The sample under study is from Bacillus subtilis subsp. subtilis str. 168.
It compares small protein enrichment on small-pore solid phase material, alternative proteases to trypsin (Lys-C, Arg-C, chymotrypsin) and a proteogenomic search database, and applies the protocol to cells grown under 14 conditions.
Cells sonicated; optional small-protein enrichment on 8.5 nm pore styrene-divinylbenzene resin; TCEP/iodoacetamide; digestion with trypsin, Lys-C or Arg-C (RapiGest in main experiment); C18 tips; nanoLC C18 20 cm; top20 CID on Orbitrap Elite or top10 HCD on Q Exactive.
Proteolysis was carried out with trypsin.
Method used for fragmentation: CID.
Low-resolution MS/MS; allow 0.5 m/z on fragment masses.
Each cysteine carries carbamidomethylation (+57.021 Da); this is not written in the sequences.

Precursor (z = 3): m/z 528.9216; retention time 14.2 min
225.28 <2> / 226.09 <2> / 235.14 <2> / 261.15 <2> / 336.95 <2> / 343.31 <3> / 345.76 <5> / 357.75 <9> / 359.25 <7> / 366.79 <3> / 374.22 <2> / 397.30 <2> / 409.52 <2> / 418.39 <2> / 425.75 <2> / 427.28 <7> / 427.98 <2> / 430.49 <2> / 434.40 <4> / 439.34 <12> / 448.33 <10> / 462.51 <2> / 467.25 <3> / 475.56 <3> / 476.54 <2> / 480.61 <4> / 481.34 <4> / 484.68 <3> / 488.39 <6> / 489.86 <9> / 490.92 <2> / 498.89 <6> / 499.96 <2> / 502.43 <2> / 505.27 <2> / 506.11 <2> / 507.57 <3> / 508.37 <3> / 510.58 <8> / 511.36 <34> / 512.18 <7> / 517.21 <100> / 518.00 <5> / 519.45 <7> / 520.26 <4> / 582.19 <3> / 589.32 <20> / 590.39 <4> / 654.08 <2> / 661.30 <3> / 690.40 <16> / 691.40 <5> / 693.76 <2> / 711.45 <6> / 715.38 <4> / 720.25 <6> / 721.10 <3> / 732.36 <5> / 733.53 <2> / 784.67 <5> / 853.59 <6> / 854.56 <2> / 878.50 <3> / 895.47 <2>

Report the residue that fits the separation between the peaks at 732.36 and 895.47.
Gap of 163.11 observed, consistent with residue mass 163.06 for tyrosine (Y).

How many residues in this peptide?
14 residues.

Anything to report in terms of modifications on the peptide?
No, nothing to report.

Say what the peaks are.
261.15 y2 +NK
488.39 y4 +NL
589.32 y5 +T
690.40 y6 +T
427.28 y7++ +Y
732.36 b7
895.47 b8 +Y
448.33 b8++
511.36 y9-H2O++
357.75 b7-H2O++
439.34 b8-H2O++
489.86 b9-H2O++
590.39 y5 13C
691.40 y6 13C
733.53 b7 13C

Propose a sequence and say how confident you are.
QSKSDADYTTNLNK
ID confidence: 0.99
Close rivals: none found

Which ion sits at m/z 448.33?
Ion: b8++. m/z: 448.33. Corresponds to the first 8 residues (QSKSDADY), charge 2+.

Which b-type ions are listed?
b7 and b8.

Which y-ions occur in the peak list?
y2, y4, y5, y6 and y7.

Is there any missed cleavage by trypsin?
Missed after K3; count 1.